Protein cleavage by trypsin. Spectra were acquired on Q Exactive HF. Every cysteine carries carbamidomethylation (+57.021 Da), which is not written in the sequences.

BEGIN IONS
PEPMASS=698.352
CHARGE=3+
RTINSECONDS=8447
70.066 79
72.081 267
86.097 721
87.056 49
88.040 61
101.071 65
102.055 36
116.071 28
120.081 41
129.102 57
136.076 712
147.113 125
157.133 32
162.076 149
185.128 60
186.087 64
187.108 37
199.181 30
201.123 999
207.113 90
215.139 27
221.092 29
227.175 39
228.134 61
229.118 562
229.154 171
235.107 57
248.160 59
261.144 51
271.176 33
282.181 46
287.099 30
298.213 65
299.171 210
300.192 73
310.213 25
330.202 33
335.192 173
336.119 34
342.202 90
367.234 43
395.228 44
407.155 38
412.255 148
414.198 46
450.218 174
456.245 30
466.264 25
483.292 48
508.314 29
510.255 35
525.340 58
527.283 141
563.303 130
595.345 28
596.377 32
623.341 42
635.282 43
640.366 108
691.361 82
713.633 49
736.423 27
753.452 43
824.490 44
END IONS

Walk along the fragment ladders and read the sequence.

With m/z 698.352 and charge 3+, the precursor has a neutral mass of 2092.034 Da.

From the C-terminus, the y series, with water plus one proton (19.018) as its origin:
y1 147.113: +128.095 = K
y2 248.160: +101.047 = T
y3 335.192: +87.032 = S
y4 450.218: +115.026 = D
y5 563.303: +113.085 = L/I
y6 691.361: +128.058 = Q
Remainder from the last y ion to MH+: 1401.68 = an unassigned stretch

b-ion series, N-terminus onward, starting at 1.007 (a proton):
b2 229.118: +228.111 = a gap, perhaps D + L/I, or E + V, or M + P
b3 342.202: +113.084 = L/I
b4 456.245: +114.043 = N
b5 527.283: +71.038 = A
b6 640.366: +113.083 = L/I
b7 753.452: +113.086 = L/I
b8 824.490: +71.038 = A

b 824.490 plus y 691.361 differs from the neutral mass plus two protons by 578.20 = an unassigned stretch

Together the steps give <228.111>LNALLA<578.20>QLDSTK, with each open stretch written as its mass. Each L may be isoleucine.

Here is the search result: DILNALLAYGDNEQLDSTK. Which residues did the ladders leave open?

228.111 Da is DI, whose residues add up to 228.111.
578.20 Da is YGDNE, whose residues add up to 578.197.
Whole peptide: calculated 2092.032 Da, measured 2092.034.

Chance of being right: 99%
Peaks accounted for: 201.123 a2 | 86.097 immonium L/I | 136.076 immonium Y | 229.118 b2 | 299.171 internal LNA | 450.218 y4 | 335.192 y3 | 412.255 internal ILNA | 527.283 b5 | 563.303 y5 | 147.113 y1 | 640.366 b6 | 207.113 internal AY-CO | 342.202 b3 | 691.361 y6 | 101.071 immonium Q | 298.213 internal ALL | 186.087 internal NA | 88.040 a1 | 228.134 internal LN | 185.128 internal AL | 248.160 y2 | 235.107 internal AY | 129.102 y1-H2O | 87.056 immonium N | 824.490 b8 | 753.452 b7 | 635.282 y11++ | 623.341 b6-NH3 | 227.175 internal IL | 407.155 internal AYGD | 102.055 immonium E | 510.255 b5-NH3 | 336.119 internal YGD | 157.133 internal AL-CO | 456.245 b4 | 199.181 internal IL-CO | 287.099 internal GDN | 221.092 internal YG | 116.071 y2-NH3++ | 736.423 b7-NH3